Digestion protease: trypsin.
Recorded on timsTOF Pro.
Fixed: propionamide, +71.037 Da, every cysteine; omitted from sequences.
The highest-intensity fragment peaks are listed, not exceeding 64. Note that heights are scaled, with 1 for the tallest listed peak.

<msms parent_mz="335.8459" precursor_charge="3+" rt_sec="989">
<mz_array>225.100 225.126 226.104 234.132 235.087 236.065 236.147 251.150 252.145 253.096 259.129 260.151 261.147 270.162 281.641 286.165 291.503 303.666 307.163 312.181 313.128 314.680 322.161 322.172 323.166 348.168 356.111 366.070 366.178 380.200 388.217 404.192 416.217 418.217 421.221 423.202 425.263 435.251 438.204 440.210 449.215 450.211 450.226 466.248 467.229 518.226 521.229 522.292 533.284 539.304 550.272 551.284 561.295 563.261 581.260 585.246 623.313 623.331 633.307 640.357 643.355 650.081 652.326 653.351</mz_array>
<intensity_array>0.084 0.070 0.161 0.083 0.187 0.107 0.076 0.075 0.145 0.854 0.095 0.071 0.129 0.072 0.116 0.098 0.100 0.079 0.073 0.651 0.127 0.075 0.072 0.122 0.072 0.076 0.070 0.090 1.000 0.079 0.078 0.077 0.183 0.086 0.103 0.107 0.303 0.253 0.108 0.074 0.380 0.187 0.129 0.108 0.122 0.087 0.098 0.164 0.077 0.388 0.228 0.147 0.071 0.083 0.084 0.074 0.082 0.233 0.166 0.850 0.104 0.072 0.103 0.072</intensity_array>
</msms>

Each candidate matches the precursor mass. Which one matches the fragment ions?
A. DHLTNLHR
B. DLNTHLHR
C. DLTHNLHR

It's A: DHLTNLHR. Ion matches (b and y): 9 for A, 4 for B and 6 for C.

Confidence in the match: 99%
Peak identities: y(2) at 312.181; y(3) at 425.263; y(4) at 539.304; y(4) 2+ at 270.162; y(5) at 640.357; b(2) at 253.096; b(3) at 366.178; b(4) at 467.229; b(5) at 581.260; b(7) 2+ at 416.217; y(4)-NH3 at 522.292; y(5)-NH3 at 623.331; b(2)-H2O at 235.087; b(3)-H2O at 348.168; b(4)-H2O at 449.215; b(5)-H2O at 563.261; a(2) at 225.100; int(HL) at 251.150